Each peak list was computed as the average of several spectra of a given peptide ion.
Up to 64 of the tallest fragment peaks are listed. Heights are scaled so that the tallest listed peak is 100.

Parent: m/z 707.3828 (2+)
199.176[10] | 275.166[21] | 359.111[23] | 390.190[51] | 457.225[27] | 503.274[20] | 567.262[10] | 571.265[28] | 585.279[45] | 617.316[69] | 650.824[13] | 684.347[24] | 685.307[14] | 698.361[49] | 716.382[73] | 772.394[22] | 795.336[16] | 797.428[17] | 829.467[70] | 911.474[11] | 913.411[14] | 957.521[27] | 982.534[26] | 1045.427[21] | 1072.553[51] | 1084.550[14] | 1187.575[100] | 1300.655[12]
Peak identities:
y2: 275.166
y3: 390.190
y4: 503.274
y5: 617.316
y6: 716.382
y7: 829.467
y8: 957.521
y9: 1072.553
y10: 1187.575
y11: 1300.655
y11(2+): 650.824
b4: 457.225
b5: 585.279
b6: 698.361
b7: 797.428
b8: 911.474
b5-18: 567.262
a2: 199.176
int. DDQ: 359.111
Likeliest peptide: IIDDQLVNIN(deam)QK (prob. 0.90); IIDDQLVNINQ(deam)K (prob. 0.05)
Same sequence; the site is what is uncertain.
Mods: deamidation on N10 | Molecular formula: C61H104N16O22 | Calculated mass: 1412.7511 Da | Intensity explained: 80% | Cleavages seen: 10 of 11 | Protein: Methylenetetrahydrofolate reductase (NADH) 1 (Q9SE94) | Residues the ladder does not order: Q11-K12

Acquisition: Taxon: Zea mays. The fragments were produced by CID.